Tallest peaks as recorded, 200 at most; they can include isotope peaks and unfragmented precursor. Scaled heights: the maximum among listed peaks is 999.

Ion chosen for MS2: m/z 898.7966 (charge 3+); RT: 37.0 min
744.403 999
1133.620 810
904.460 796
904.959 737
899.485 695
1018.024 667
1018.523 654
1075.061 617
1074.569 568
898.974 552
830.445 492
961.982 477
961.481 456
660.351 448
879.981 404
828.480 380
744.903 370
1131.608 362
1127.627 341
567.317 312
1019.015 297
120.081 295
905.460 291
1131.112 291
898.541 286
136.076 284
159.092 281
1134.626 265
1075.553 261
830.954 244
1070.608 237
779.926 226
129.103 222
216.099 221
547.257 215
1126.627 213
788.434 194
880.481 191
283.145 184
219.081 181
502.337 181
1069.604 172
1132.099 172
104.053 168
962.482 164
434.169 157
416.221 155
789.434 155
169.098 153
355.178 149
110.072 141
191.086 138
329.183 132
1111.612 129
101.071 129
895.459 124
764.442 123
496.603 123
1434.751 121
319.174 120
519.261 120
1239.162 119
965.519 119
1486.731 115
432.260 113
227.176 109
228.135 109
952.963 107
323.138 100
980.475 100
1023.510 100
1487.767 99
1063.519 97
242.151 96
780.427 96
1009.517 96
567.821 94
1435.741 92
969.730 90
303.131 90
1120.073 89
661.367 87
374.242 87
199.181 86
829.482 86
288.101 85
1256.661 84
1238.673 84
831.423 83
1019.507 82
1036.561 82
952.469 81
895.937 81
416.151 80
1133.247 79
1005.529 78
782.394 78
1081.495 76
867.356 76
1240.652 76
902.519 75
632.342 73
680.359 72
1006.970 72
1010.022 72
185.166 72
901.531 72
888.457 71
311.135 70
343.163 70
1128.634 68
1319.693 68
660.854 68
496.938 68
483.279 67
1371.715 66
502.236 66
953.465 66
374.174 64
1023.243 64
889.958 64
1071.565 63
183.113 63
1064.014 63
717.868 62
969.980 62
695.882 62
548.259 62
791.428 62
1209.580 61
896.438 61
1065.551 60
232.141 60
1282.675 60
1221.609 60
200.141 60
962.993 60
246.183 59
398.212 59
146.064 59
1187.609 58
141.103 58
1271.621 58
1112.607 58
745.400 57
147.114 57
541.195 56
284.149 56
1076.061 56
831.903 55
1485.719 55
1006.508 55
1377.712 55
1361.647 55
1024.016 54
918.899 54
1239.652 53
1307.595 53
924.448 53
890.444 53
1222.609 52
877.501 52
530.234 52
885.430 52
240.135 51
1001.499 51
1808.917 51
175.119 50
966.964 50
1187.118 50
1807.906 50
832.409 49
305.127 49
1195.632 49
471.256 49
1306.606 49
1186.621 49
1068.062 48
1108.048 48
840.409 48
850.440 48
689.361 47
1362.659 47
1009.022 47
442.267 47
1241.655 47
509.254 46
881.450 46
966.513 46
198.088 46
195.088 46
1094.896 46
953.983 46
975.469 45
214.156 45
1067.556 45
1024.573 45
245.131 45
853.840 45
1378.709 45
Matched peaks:
y1: 147.11
y2: 246.18
y3: 374.24
y4: 502.34
y6: 764.44
y8: 1024.57
y9: 1111.61
y10: 1240.65
y11: 1377.71
y11^2+: 689.36
y12: 1434.75
y12^2+: 717.87
y13^2+: 782.39
y15: 1807.91
y15^2+: 904.46
y16^2+: 961.48
y17^2+: 1018.02
y18^2+: 1074.57
y19^2+: 1131.11
y21^2+: 1238.67
b2: 219.08
b4: 434.17
b5: 547.26
b6: 660.35
y1-18: 129.10
y11-18^2+: 680.36
y15-18^2+: 895.46
y15-17^2+: 895.94
y16-18^2+: 952.47
y16-17^2+: 952.96
y17-18^2+: 1009.02
y17-17^2+: 1009.52
y18-18^2+: 1065.55
y20-17^2+: 1186.62
b3-18: 288.10
b5-17: 530.23
a2: 191.09
a5: 519.26
SSQ internal: 303.13
SQL internal: 329.18
PFE internal: 374.17
SQLI internal: 442.27
DKQV internal: 471.26
Q immonium: 101.07
M immonium: 104.05
H immonium: 110.07
F immonium: 120.08
b5 13C: 548.26
y15-17^2+ 13C: 896.44
y15^2+ 13C: 904.96
y15^2+ 13C2: 905.46
y16-17^2+ 13C: 953.47
y16^2+ 13C: 961.98
y16^2+ 13C2: 962.48
y17-17^2+ 13C: 1010.02
y17^2+ 13C: 1018.52
y18^2+ 13C: 1075.06
y9 13C: 1112.61
y19^2+ 13C: 1131.61
y20-17^2+ 13C: 1187.12
y10 13C: 1241.66
y11 13C: 1378.71
y15 13C: 1808.92
Likeliest peptide: MSSQLILNPFEGHESFIFDKQVK, very strong, 99%
Mods: none | Precursor mass error: +5.8 ppm | Protein match: Diadenylate cyclase (dacZ, Q6LX73) | Location: 196-218 | Organism: Methanococcus maripaludis | Order taken from the database: M1-S2, S3-Q4, P9-F10, F16-I17, F18-D19
Probably mixed in: YFDDEGPAIQEVLSGR (2+, m/z 898.43): y1 175.12, y2 232.14, y3 319.17, y4 432.26, b4 541.20, y7 788.43, y10 1069.60, y11 1126.63, y14 1485.72

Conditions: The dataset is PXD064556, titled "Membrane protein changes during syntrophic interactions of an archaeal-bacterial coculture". The study covers Nitratidesulfovibrio vulgaris str. Hildenborough and Methanococcus maripaludis S2. The proteins were cleaved with trypsin. The peptide ions were fragmented by HCD; the mass spectrometer was Orbitrap Exploris 480.